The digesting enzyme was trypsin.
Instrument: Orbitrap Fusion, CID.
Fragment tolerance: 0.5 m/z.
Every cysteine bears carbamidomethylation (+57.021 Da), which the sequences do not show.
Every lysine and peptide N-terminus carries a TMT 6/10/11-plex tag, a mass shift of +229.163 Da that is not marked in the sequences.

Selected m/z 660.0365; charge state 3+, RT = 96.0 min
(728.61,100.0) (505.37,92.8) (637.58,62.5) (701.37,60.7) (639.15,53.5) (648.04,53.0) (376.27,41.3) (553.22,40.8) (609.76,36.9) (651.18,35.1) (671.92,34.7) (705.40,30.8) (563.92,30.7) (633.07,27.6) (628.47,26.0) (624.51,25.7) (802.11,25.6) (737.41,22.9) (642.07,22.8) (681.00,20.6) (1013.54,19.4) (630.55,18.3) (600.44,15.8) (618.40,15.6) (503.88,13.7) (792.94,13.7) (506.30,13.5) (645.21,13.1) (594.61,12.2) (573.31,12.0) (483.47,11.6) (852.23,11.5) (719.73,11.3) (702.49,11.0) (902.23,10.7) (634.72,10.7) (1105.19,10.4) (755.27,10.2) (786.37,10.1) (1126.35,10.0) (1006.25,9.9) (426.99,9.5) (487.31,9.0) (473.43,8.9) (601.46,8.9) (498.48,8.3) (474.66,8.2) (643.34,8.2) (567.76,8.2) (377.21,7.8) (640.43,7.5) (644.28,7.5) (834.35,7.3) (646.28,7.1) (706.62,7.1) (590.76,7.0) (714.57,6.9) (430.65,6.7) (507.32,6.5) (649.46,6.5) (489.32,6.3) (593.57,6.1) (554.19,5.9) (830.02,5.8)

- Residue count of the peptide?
  It has 13 residues.

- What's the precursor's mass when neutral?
  With 1.00728 as the proton mass, (m/z − 1.00728) × 3 = 1977.088 Da.

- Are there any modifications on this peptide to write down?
  Yes. Modification entry: oxidation on M9.

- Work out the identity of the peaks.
  376.27 y1
377.21 y1 13C
426.99 y5²⁺
483.47 y6²⁺
487.31 b2
498.48 b7-H2O²⁺
505.37 y2
506.30 y2 13C
563.92 b8²⁺
590.76 y8²⁺
600.44 b3 or y3-H2O
618.40 y3
628.47 b9-H2O²⁺
637.58 b9²⁺
639.15 y9²⁺
671.92 b10-H2O²⁺
681.00 b10²⁺ or y10-H2O²⁺
701.37 b4
702.49 b4 13C
705.40 y4
728.61 b11-H2O²⁺
737.41 b11²⁺ or y11-H2O²⁺
792.94 b12-H2O²⁺
802.11 b12²⁺
1013.54 b7

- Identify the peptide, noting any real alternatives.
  {"EQLTPSQIM(ox)SLEK": 0.99}